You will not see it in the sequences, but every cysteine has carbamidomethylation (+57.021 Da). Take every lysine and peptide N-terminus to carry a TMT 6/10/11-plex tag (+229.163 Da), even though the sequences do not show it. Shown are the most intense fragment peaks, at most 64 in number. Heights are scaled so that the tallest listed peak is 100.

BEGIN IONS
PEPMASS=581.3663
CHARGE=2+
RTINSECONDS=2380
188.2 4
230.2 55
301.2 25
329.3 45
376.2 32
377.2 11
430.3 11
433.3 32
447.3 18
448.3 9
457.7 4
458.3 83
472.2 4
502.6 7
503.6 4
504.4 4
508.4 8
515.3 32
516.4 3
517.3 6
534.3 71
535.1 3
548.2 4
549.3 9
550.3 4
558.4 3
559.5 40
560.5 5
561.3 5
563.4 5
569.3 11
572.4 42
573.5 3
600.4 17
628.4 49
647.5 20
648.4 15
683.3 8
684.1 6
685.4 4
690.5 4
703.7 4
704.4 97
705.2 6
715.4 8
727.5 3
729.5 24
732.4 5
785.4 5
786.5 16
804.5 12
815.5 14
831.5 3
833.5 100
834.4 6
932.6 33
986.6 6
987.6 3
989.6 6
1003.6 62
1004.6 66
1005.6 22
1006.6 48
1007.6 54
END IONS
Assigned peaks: 376.2 is y1 +K; 433.3 is y2 +G; 534.3 is y3 +T; 647.5 is y4 +I; 704.4 is y5 +G; 833.5 is y6 +E; 329.3 is b1 +V; 458.3 is b2 +E; 515.3 is b3 +G; 628.4 is b4 +I; 729.5 is b5 +T; 786.5 is b6 +G; 517.3 is y3-NH3; 815.5 is y6-H2O; 301.2 is a1; 430.3 is a2; 600.4 is a4; 572.4 is p-H2O 2+; 377.2 is y1 M+1; 834.4 is y6 M+1
What it could be: {"VEGITGK": 0.99}
Modified residues: only the fixed ones; Molecular formula: C46[13C]8H94N10[15N]2O15; Theoretical neutral mass: 1160.7171 Da; Bonds covered: 6 of 6; Species: Homo sapiens; Precursor neutral mass: 1160.718 Da; Order not shown by the fragments: none

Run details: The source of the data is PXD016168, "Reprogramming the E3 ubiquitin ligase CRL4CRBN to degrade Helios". Sample species: Homo sapiens. Conditions of this sample: run type: fraction series; strain: Jurkat; material: cells; health: T-cell acute lymphoblastic leukemia cell line; time: 4 hours; tmt channels: vehicle (DMSO) x3, ALV1 1 µM, ALV2 1 µM; fraction: 3. The proteins had been digested by trypsin. Fragmentation: CID; instrument: Orbitrap Fusion Lumos. Fragment m/z values are accurate only to about 0.5.